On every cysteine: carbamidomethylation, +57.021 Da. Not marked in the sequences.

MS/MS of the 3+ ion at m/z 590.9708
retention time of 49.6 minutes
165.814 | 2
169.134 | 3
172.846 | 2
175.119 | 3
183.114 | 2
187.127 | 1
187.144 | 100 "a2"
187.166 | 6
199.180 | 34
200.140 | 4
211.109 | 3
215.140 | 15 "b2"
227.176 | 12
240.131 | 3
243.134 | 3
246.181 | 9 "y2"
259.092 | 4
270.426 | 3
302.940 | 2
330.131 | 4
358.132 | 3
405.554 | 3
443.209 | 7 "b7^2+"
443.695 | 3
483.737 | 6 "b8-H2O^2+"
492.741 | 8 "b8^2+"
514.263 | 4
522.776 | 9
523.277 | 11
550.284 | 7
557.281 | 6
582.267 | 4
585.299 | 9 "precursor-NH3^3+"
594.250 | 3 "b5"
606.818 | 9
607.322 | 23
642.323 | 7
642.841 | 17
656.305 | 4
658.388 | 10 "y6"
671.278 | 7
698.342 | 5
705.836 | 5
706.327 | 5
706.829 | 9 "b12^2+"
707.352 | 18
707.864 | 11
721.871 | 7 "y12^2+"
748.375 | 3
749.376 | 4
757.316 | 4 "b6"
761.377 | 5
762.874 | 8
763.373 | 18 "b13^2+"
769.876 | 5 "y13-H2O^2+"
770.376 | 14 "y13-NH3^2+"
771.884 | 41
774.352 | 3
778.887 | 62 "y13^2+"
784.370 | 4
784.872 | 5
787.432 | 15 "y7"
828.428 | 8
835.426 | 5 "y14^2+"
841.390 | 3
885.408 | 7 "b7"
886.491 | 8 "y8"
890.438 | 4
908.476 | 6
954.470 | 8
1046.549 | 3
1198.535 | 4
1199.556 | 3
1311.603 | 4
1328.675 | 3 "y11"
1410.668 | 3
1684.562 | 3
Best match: TINNEYKVEGNQLVK plus a sodium ion in place of a proton (+21.982 Da), site not determined
Reliability: 90%
Source protein: SAHS8 (RvY_02430-1, A0A1D1UJQ1)
Location: 142-156
Organism: Ramazzottius varieornatus
Measured neutral mass: 1769.891 Da

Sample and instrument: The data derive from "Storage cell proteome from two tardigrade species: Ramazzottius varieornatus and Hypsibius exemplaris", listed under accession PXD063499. Species in the dataset: Ramazzottius varieornatus and Hypsibius exemplaris. Sample conditions: material: storage cells; treatment: starved 48 h. The digestion used trypsin. The spectra come from Orbitrap Exploris 480, and fragmentation was by HCD.